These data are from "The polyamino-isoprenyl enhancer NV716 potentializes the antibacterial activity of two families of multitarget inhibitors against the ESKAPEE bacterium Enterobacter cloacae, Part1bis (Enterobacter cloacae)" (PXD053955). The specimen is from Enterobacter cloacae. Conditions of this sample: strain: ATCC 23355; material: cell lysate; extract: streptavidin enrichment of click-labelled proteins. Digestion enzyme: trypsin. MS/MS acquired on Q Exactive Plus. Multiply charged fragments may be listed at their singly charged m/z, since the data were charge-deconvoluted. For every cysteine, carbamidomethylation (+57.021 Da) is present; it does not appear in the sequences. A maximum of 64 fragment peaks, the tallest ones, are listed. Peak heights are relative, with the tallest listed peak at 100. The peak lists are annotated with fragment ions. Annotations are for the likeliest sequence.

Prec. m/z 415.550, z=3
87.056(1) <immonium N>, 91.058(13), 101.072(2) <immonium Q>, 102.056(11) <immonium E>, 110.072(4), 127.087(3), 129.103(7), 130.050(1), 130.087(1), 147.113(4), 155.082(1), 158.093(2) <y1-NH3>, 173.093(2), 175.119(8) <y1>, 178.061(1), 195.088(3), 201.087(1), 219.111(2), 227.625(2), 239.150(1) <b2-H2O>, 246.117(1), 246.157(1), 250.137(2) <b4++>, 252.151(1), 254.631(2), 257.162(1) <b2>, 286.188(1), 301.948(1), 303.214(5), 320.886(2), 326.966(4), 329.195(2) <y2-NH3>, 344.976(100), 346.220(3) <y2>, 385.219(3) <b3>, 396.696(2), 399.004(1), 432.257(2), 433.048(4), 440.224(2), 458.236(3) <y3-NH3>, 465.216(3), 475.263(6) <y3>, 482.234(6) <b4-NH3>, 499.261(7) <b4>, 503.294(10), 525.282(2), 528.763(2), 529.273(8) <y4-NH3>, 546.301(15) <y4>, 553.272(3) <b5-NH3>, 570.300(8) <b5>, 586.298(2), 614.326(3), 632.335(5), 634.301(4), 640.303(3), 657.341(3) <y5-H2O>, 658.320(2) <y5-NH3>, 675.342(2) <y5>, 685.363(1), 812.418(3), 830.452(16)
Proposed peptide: KQQNAEAEK(+43.01)R, 90%
Mods: carbamylation on K9
Chemical formula: C49H85N19O19
Theoretical neutral mass: 1243.6269 Da
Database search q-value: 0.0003
Neutral mass: 1243.628 Da